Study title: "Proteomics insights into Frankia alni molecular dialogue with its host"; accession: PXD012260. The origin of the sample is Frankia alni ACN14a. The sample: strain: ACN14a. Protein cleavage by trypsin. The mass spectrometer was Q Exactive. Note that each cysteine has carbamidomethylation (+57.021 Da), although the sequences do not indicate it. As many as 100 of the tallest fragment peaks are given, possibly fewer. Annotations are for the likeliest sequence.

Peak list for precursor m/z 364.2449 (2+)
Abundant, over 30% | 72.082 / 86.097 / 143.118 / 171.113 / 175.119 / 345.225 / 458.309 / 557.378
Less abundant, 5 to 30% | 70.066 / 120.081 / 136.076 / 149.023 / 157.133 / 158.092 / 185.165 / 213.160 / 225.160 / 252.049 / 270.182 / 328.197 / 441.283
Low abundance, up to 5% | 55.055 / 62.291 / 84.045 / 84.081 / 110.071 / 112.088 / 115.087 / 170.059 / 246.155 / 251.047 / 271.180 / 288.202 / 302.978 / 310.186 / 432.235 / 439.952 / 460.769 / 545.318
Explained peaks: {"y1 +R": 175.119, "y2 +I": 288.202, "y3 +G": 345.225, "y4 +L": 458.309, "y5 +V": 557.378, "b2 +GL": 171.113, "b3 +V": 270.182, "y1-NH3": 158.092, "y2-NH3": 271.180, "y3-NH3": 328.197, "y4-NH3": 441.283, "a2": 143.118, "int. LV-CO": 185.165, "int. LV": 213.160, "imm. V": 72.082, "imm. L/I": 86.097, "imm. R-NH3": 112.088}
Candidate sequences:
1) GLVLGIR | 99%
Mods: none | Elemental formula: C33H62N10O8 | Backbone bonds with an ion: 5 of 6 | Species: Frankia alni | Order taken from the database: G1-L2